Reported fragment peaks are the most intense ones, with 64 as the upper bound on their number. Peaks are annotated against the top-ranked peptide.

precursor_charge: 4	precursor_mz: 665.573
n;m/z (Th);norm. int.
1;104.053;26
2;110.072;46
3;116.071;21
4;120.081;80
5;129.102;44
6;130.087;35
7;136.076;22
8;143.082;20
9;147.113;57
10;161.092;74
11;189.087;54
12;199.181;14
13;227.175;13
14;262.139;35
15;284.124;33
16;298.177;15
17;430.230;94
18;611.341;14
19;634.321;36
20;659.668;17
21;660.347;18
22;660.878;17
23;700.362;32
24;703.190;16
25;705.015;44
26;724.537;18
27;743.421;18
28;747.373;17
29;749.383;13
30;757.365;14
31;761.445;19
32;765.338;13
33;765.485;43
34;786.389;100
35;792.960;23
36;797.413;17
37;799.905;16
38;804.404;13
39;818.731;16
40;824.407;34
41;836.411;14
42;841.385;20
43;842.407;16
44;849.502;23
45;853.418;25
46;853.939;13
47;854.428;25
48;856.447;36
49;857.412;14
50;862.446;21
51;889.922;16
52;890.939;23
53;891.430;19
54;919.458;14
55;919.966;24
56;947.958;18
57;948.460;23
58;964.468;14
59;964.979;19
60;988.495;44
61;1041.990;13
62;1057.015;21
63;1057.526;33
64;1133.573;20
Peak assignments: 147.113 is y1, 262.139 is y2, 430.230 is y4, 634.321 is y6, 862.446 is y15^2, 919.966 is y16^2, 988.495 is y17^2, 1057.015 is y18^2, 705.015 is y18^3, 786.389 is y20^3, 824.407 is y21^3, 853.418 is y22^3, 189.087 is b2, 947.958 is b16^2, 1041.990 is b18^2, 129.102 is y1-H2O, 130.087 is y1-NH3, 853.939 is y15-NH3^2, 889.922 is b15-NH3^2, 161.092 is a2, 284.124 is internal PAD, 104.053 is immonium M, 110.072 is immonium H, 120.081 is immonium F, 948.460 is b16^2 isotope
Call: TSNPFHHDQLDRIFSVMGFPADK
Certainty: 99%
Not ruled out: nothing close
Chemical formula: C119H175N33O35S | Theoretical neutral mass: 2658.2649 Da | Intensity explained: 57% | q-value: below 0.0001 | Protein: Cyclin-dependent kinase 19 (Cdk19, Q8BWD8) | Precursor neutral mass: 2658.263 Da

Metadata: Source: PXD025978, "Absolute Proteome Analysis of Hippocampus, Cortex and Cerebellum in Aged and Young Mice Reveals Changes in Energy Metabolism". Sample from Mus musculus. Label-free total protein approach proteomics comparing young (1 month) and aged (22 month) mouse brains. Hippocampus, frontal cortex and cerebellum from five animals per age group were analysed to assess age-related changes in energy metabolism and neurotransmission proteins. The sample: strain: C57BL/10J; extract: SDS lysate, MED FASP LysC and trypsin digest. The proteins were cleaved with trypsin. MS instrument: Q Exactive HF | fragmentation: HCD.